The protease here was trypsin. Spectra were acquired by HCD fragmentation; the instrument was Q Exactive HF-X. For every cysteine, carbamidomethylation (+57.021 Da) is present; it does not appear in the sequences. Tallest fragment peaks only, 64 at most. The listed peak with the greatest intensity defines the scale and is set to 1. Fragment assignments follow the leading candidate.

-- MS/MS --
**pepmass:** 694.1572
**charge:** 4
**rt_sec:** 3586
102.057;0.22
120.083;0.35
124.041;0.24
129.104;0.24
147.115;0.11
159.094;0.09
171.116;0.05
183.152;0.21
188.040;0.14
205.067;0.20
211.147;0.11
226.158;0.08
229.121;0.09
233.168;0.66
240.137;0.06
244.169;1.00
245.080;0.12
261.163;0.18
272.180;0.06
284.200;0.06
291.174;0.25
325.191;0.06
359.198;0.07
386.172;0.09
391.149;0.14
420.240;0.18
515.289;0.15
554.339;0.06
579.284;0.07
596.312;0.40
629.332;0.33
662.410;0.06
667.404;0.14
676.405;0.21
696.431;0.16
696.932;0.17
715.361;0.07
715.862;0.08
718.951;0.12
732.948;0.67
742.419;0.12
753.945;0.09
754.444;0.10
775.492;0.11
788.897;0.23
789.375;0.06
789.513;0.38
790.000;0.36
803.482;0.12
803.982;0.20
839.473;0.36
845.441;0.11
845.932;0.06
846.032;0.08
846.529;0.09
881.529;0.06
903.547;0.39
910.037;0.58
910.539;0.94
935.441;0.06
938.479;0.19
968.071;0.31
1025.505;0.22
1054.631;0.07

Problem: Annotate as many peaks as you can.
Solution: {"147.12": "y1", "244.17": "y2", "359.20": "y3", "515.29": "y5", "629.33": "y6", "742.42": "y7", "839.47": "y8", "420.24": "y8(2+)", "171.12": "b2", "284.20": "b3", "554.34": "b6", "1054.63": "b10", "676.41": "b13(2+)", "732.95": "b14(2+)", "846.03": "b16(2+)", "903.55": "b17(2+)", "968.07": "b18(2+)", "129.10": "y1-H2O", "226.16": "y2-H2O", "667.40": "b13-H2O(2+)", "325.19": "int. PLN", "386.17": "int. NGVD", "596.31": "int. PLNGVD", "102.06": "imm E", "846.53": "b16(2+) M+1"}

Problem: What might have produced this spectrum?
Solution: LGIAQAIIHHPSLLILDEPLNGVDPK
Assignment confidence: near certain, 99%

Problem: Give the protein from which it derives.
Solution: ABC transporter ATP-binding protein (RAK27_10390, A0AAW9K749, Carnobacterium maltaromaticum), residues 143 to 168.

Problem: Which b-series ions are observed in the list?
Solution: b2, b3, b6, b10, b13, b14, b16, b17 and b18.